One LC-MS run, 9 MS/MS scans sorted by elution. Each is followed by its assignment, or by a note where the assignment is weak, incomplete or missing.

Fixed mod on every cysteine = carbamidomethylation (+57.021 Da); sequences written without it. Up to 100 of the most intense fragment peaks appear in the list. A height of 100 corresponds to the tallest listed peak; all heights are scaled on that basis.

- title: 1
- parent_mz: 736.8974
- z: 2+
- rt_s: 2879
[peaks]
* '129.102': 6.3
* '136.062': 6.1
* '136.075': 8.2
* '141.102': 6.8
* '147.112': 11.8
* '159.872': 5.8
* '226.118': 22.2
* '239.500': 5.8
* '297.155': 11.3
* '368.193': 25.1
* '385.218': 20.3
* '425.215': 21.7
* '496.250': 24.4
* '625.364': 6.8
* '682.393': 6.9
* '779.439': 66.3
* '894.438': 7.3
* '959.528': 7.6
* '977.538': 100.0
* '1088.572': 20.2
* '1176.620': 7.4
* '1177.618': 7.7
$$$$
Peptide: APQAQPTPGPGPAGVK (very likely)
Elemental formula: C65H105N19O20
Assigned peaks: 147.112 (y1), 625.364 (y7), 682.393 (y8), 779.439 (y9), 977.538 (y11), 1176.620 (y13), 297.155 (b3), 368.193 (b4), 496.250 (b5), 129.102 (y1-H2O), 959.528 (y11-H2O), 1088.572 (y12-NH3), 141.102 (a2), 226.118 (internal PQ), 425.215 (internal PQAQ), 1177.618 (y13 M+1)

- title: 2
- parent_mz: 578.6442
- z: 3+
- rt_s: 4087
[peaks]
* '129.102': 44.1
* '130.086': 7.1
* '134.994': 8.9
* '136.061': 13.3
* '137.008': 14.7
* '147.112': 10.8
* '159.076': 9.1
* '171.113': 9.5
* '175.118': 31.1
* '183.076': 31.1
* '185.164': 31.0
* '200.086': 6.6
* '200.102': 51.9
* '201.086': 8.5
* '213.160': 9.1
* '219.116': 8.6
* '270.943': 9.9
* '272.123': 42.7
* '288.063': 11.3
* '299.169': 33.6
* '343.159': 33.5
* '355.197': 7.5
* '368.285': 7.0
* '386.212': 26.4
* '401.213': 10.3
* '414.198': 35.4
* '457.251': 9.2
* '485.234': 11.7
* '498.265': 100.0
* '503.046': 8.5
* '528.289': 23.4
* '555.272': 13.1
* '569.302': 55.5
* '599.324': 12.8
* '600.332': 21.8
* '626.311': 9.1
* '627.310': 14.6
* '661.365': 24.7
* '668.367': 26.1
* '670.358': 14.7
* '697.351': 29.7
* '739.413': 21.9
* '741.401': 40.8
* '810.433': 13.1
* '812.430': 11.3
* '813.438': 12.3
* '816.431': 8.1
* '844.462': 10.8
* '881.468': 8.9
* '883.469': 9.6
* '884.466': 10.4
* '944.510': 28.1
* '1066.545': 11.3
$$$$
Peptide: AQVAPEKEAAAVAPPER (near certain)
Elemental formula: C75H124N22O25
Protein match: Protein phosphatase 1 regulatory subunit 9B (PPP1R9B, F7G993)
Assigned peaks: 175.118 (y1), 401.213 (y3), 498.265 (y4), 569.302 (y5), 668.367 (y6), 739.413 (y7), 810.433 (y8), 881.468 (y9), 200.102 (b2), 299.169 (b3), 1066.545 (b11), 183.076 (b2-NH3), 272.123 (internal EAA), 343.159 (internal EAAA), 355.197 (internal PEK), 555.272 (internal PEKEA), 626.311 (internal PEKEAA)

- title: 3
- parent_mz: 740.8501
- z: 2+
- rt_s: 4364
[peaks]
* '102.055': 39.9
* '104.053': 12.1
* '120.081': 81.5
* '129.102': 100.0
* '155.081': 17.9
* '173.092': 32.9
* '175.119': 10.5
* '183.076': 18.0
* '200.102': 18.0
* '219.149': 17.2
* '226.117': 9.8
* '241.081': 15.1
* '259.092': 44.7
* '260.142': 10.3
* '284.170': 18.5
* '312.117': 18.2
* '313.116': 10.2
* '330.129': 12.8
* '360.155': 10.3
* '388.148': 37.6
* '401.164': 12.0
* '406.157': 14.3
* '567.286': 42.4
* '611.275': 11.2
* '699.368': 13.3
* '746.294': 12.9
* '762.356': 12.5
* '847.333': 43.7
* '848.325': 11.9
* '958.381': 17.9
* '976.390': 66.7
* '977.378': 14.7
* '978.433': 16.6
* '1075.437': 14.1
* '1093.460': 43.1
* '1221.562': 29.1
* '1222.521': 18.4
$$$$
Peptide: KMKDTDSEEEIR (very likely)
Elemental formula: C59H101N17O25S
Assigned peaks: 175.119 (y1), 762.356 (y6), 978.433 (y8), 1093.460 (y9), 1221.562 (y10), 611.275 (y10++), 260.142 (b2), 1075.437 (y9-H2O), 102.055 (Imm-E), 104.053 (Imm-M)

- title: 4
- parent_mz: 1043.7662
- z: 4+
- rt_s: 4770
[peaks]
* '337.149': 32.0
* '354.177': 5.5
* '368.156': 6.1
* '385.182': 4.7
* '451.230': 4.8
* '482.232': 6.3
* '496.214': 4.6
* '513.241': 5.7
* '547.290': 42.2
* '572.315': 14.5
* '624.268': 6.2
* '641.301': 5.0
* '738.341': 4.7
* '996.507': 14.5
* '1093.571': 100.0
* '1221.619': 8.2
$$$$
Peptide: [Gln->pyro-Glu]-QPQPQQQQQQQQQQQQQQQQQGLGLQPPQQAPTQAR (toss-up)
Assigned peaks: 572.315 (y5), 996.507 (y9), 1093.571 (y10), 547.290 (y10++), 1221.619 (y11), 337.149 (b3), 354.177 (internal QPQ), 385.182 (internal QQQ), 451.230 (internal PQPQ), 482.232 (internal QPQQ), 513.241 (internal QQQQ)

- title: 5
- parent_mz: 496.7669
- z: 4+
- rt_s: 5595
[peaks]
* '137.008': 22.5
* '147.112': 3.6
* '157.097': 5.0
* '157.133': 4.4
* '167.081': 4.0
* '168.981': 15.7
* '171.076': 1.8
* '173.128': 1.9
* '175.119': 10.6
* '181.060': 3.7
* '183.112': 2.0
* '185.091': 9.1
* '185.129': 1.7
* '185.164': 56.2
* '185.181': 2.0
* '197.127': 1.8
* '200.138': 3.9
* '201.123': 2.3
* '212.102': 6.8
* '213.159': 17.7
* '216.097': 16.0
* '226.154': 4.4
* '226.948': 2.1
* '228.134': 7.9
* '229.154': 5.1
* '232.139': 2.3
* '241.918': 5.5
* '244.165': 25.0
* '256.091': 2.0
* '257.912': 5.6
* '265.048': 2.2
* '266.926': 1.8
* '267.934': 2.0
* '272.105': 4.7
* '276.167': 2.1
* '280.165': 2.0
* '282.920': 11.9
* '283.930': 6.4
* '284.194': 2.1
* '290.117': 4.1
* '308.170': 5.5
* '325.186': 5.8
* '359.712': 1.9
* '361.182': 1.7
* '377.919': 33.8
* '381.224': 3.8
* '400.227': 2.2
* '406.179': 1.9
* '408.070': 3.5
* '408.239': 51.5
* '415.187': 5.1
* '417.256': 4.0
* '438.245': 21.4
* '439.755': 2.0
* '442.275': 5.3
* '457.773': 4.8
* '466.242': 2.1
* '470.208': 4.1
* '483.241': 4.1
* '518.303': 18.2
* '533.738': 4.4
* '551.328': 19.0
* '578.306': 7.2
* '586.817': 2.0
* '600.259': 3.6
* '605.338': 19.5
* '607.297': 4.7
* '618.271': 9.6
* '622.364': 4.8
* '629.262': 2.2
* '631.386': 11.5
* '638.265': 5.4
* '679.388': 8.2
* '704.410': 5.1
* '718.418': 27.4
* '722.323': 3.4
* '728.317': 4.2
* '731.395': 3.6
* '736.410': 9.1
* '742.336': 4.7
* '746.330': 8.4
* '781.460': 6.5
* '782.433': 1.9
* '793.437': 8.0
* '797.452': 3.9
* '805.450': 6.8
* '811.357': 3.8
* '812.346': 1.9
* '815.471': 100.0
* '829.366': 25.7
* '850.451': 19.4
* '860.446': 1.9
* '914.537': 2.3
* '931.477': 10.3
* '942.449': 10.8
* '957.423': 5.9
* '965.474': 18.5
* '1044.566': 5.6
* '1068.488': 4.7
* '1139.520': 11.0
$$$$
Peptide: GASGTKEDPNLVPSITNKR (near certain)
Elemental formula: C83H142N26O30
Assigned peaks: 175.119 (y1), 417.256 (y3), 518.303 (y4), 631.386 (y5), 718.418 (y6), 359.712 (y6++), 815.471 (y7), 408.239 (y7++), 914.537 (y8), 457.773 (y8++), 381.224 (y10+++), 216.097 (b3), 746.330 (b8), 957.423 (b10), 400.227 (y3-NH3), 797.452 (y7-H2O), 728.317 (b8-H2O), 470.208 (b10-H2O++), 325.186 (internal PNL)

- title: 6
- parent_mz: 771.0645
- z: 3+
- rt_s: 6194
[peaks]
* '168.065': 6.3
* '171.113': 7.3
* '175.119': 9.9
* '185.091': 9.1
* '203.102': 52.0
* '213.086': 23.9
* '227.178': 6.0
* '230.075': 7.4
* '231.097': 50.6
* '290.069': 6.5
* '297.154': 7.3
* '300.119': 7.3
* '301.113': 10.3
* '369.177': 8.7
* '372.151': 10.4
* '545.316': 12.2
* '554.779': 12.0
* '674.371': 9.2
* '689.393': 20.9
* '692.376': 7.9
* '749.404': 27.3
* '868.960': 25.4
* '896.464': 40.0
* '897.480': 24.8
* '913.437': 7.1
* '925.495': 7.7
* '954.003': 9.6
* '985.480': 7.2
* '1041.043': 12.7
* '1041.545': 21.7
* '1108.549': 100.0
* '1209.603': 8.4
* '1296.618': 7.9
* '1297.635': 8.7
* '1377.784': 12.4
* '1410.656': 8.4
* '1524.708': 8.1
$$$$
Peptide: TESSGIETEPTVHRLPLSTEK (very likely)
Elemental formula: C98H163N27O37
Assigned peaks: 674.371 (y6), 1377.784 (y12), 689.393 (y12++), 868.960 (y15++), 925.495 (y16++), 954.003 (y17++), 1041.043 (y19++), 231.097 (b2), 1524.708 (b14), 213.086 (b2-H2O), 300.119 (b3-H2O), 203.102 (a2), 1041.545 (y19++ M+1)
Probable second peptide in the scan: IGGDAATTVNNSTPDFGFGGQKR/3 at m/z 770.71, with 171.113 (b2), 175.119 (y1), 545.316 (y5), 692.376 (y6), 749.404 (y7), 896.464 (y8), 1108.549 (y10), 1209.603 (y11)

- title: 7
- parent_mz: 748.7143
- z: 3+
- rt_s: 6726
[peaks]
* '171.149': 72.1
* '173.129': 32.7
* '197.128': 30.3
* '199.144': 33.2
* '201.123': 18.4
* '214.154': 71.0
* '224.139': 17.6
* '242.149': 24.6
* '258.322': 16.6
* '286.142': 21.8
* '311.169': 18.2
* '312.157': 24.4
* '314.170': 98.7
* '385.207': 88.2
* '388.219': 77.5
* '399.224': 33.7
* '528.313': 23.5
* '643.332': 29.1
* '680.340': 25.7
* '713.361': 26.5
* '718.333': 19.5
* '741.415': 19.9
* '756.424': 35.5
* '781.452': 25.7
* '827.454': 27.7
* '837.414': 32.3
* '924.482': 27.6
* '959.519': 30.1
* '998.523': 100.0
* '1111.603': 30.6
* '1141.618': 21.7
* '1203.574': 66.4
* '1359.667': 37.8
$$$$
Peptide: QLSLEGSGLGVEDLKDNTPSGK (very likely)
Elemental formula: C94H158N26O37
Assigned peaks: 388.219 (y4), 718.333 (y7), 959.519 (y9), 1203.574 (y11), 1359.667 (y13), 680.340 (y13++), 837.414 (y17++), 242.149 (b2), 224.139 (b2-H2O), 311.169 (b3-H2O), 312.157 (b3-NH3), 924.482 (b10-H2O), 214.154 (a2), 399.224 (internal LGVE)

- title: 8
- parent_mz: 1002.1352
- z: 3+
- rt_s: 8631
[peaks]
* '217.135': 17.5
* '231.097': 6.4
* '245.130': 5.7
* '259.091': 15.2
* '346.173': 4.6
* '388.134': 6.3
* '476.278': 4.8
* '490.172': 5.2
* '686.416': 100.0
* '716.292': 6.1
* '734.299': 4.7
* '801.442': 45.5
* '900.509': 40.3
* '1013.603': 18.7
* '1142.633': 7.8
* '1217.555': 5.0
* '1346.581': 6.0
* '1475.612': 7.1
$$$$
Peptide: MLTESGDPEKEEEEEEELVDPLTTVR (very likely)
Elemental formula: C125H202N30O53S
Assigned peaks: 476.278 (y4), 686.416 (y6), 801.442 (y7), 900.509 (y8), 1013.603 (y9), 1142.633 (y10), 245.130 (b2), 346.173 (b3), 734.299 (b7), 1346.581 (b12), 1475.612 (b13), 716.292 (b7-H2O), 217.135 (a2), 231.097 (internal TE), 259.091 (internal EE), 388.134 (internal EEE)

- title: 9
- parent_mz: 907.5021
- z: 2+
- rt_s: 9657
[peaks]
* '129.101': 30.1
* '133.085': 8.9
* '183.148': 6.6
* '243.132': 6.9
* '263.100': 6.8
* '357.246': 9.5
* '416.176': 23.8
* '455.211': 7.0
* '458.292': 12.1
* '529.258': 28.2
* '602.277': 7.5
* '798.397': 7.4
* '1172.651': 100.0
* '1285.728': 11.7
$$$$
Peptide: ASQELIPIEDFITPLK (very likely)
Elemental formula: C84H136N18O26
Assigned peaks: 357.246 (y3), 458.292 (y4), 1172.651 (y10), 1285.728 (y11), 416.176 (b4), 529.258 (b5), 129.101 (y1-H2O), 243.132 (internal EL), 263.100 (internal DF), 455.211 (internal PIED), 602.277 (internal PIEDF)

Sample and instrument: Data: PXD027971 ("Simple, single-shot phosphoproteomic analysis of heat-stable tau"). Species listed for the study: Macaca mulatta and Rattus norvegicus. The study develops an antibody-free, single-shot LC-MS/MS method to profile phosphorylation across the whole heat-stable tau protein, first in young versus aged rat frontal cortex and then in rhesus macaque prefrontal cortex. Macaques of different ages, young (<18 years) and aged (>18 years), including an aged animal with known low tau phosphorylation, were analysed. Each sample was run as total lysate and after TiO2 phosphopeptide enrichment, using either DTT or TCEP reduction. Experimental condition: material: dorsolateral prefrontal cortex; time: 7 years of age; age group: young; extract: heat-stable fraction, total lysate (unenriched). Cleaved with trypsin. These spectra were measured on Q Exactive.